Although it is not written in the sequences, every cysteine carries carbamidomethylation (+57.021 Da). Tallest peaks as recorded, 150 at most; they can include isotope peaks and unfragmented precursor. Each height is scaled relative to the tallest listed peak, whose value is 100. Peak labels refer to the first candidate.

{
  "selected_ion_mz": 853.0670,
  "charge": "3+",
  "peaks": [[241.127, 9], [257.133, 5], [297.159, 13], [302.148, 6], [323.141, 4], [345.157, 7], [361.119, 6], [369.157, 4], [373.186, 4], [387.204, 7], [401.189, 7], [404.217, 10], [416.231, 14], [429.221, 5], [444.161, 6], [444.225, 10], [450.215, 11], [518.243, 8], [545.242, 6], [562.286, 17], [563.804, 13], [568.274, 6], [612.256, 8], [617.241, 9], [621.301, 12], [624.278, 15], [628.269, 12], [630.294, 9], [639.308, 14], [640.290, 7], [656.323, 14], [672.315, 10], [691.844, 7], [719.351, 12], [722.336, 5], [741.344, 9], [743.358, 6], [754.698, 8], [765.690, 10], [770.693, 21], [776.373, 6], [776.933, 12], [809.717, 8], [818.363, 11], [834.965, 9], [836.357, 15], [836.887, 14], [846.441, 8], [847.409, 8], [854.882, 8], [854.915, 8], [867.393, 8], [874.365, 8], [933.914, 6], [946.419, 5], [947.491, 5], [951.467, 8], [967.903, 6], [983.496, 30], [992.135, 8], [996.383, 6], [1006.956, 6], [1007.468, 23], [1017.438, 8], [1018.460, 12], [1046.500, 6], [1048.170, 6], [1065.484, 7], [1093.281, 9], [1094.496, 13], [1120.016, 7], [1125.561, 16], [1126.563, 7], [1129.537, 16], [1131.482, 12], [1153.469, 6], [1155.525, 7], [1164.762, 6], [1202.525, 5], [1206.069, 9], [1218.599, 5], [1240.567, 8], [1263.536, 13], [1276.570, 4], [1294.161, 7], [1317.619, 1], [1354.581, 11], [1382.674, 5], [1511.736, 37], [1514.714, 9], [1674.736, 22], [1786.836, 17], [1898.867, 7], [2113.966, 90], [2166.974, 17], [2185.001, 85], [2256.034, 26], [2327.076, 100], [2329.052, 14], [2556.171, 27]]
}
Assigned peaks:
b3 302.148
int CEA 361.119
b4 373.186
y3 404.217
a5 416.231
b5 444.225
y5 562.286
y13++ 656.323
y14++ 691.844
y16++ 836.357
y8-NH3 867.393
y9 983.496
y19++ 1006.956
b10 1046.500
y22-NH3++ 1120.016
y11 1125.561
y11 M+1 1126.563
y23-NH3++ 1155.525
y12 1240.567
b13 1317.619
y14 1382.674
y15 1511.736
y18 1898.867
y20 2113.966
y21-H2O 2166.974
y21 2185.001
y22 2256.034
y23 2327.076
Assignment: MVAAATNNLCEAAN[Deamidated]AAVQGHASQEK [probable, 95%]
Chemical formula: C103H169N33O39S2
Monoisotopic mass: 2556.1697 Da
Bond coverage: 15 of 24
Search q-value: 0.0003
Order not fixed by the main ion series: M1-V2, N8-L9, V17-H20, A21-S22, Q23-K25

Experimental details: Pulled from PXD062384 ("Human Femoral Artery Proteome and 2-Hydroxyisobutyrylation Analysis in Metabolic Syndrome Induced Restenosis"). The sample comes from Homo sapiens. The protease used was trypsin. Spectrometer: timsTOF Pro. The peak lists were processed by MaxQuant, which moves fragments of known charge to their 1+ m/z.